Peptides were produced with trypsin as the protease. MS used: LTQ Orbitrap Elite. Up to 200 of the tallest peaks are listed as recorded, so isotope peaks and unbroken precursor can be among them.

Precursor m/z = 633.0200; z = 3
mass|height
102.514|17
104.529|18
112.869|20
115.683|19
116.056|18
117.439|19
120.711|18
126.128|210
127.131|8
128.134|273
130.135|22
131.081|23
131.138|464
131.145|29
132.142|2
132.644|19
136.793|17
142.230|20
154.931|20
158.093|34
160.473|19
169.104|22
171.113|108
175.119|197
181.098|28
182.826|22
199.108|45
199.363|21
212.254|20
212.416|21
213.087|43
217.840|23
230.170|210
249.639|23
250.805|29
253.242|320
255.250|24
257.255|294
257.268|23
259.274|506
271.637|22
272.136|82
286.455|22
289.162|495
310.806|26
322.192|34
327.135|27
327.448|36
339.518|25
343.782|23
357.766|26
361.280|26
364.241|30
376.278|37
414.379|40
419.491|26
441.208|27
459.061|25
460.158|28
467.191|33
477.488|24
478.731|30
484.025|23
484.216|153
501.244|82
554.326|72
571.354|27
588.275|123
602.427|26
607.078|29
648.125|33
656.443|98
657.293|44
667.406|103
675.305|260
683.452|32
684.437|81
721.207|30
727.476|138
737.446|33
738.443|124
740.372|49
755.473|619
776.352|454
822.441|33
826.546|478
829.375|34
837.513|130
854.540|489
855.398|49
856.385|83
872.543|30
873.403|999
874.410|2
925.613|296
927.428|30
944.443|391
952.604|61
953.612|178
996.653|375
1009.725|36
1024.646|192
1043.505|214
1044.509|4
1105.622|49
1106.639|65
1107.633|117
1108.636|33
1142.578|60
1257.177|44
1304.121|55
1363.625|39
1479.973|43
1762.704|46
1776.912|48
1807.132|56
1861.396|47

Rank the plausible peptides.
[TMT6plex]-RANIAVVAPTSSPDNR
How sure: high

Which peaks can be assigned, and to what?
126.128 is tag reporter, 127.131 is tag reporter, 128.134 is tag reporter, 130.135 is tag reporter, 131.138 is tag reporter, 131.145 is tag reporter, 132.142 is tag reporter isotope, 158.093 is y1-17, 171.113 is internal-AV, 175.119 is y1, 181.098 is internal-PT-18, 199.108 is internal-PT, 213.087 is internal-PD, 230.170 is cleaved tag, 272.136 is y2-17, 289.162 is y2, 484.216 is y4-17, 501.244 is y4, 554.326 is b3-17, 571.354 is b3, 588.275 is y5, 656.443 is a4, 657.293 is y6-18, 667.406 is b4-17, 675.305 is y6, 684.437 is b4, 727.476 is a5, 738.443 is b5-17, 755.473 is b5, 776.352 is y7, 826.546 is a6, 837.513 is b6-17, 854.540 is b6, 855.398 is y8-18, 856.385 is y8-17, 873.403 is y8, 874.410 is y8 isotope, 925.613 is a7, 944.443 is y9, 953.612 is b7, 996.653 is a8, 1024.646 is b8, 1043.505 is y10, 1044.509 is y10 isotope, 1142.578 is y11

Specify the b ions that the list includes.
b3, b4, b5, b6, b7 and b8.